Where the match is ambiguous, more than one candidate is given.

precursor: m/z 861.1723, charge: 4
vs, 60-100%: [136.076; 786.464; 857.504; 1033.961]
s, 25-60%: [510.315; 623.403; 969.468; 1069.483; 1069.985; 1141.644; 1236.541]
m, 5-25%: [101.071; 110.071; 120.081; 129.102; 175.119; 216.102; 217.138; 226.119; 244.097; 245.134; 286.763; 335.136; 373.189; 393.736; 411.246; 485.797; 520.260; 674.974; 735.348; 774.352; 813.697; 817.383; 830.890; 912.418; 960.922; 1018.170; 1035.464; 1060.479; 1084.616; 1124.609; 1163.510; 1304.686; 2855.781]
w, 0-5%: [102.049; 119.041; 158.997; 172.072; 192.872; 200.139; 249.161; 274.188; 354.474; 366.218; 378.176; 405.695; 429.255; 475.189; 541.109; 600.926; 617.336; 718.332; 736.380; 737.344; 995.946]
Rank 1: FPQFSQPAEGYHGTIYNEAYGNLAYIVHVR (99%)
Modifications: none
Monoisotopic mass: 3440.6578 Da
Error: +0.7 ppm
Matched intensity: 81%
From protein: Homocysteine/cysteine synthase (MET17, P06106)
Protein positions: 237-266
Organism: Saccharomyces cerevisiae
Precursor neutral mass: 3440.660 Da
Ion assignments: 101.071 = imm. Q; 110.071 = imm. H; 120.081 = imm. F; 136.076 = imm. Y; 172.072 = int GN; 175.119 = y1; 226.119 = int PQ; 274.188 = y2; 335.136 = int YGN; 373.189 = b3; 393.736 = y6²⁺; 411.246 = y3; 429.255 = y7²⁺; 485.797 = y8²⁺; 510.315 = y4; 520.260 = b4; 623.403 = y5; 718.332 = b6-NH3; 735.348 = b6; 774.352 = b14²⁺; 786.464 = y6; 830.890 = b15²⁺; 857.504 = y7; 912.418 = b16²⁺; 960.922 = b17-NH3²⁺; 1033.961 = b18²⁺; 1060.479 = b19-H2O²⁺; 1069.483 = b19²⁺; 1069.985 = b19²⁺+i; 1084.616 = y9; 1124.609 = y10-NH3; 1141.644 = y10; 1236.541 = b22²⁺

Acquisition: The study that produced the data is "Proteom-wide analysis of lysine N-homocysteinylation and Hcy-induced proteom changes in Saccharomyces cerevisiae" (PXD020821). The proteins were cleaved with trypsin. The measurements were made on Q Exactive.